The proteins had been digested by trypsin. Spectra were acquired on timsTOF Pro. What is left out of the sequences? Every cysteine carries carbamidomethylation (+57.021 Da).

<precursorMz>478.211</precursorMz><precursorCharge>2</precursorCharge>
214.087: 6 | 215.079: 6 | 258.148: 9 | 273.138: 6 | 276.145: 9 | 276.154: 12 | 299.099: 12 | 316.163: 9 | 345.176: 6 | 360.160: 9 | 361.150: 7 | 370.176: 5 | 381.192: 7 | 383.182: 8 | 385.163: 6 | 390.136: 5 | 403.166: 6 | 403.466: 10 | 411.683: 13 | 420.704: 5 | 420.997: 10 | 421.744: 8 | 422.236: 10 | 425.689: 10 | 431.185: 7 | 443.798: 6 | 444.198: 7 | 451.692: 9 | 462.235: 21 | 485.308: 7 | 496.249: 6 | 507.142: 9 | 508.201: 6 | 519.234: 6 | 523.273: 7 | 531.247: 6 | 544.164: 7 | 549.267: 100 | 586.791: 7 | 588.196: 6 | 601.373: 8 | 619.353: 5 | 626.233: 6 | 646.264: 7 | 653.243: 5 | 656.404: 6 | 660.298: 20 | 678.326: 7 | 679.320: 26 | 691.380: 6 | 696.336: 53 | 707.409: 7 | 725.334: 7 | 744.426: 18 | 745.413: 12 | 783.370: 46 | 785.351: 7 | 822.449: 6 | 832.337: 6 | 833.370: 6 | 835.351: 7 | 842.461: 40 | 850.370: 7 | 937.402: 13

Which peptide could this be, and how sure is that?
DGSFSWEK (prob. 99%)

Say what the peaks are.
276.154 is y2, 462.235 is y3, 549.267 is y4, 696.336 is y5, 783.370 is y6, 420.704 is y7++, 258.148 is y2-H2O, 678.326 is y5-H2O, 383.182 is y6-H2O++

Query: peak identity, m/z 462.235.
Ion: y3. m/z: 462.235. Corresponds to the last 3 residues (WEK), charge 1+.

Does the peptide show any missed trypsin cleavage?
There are none.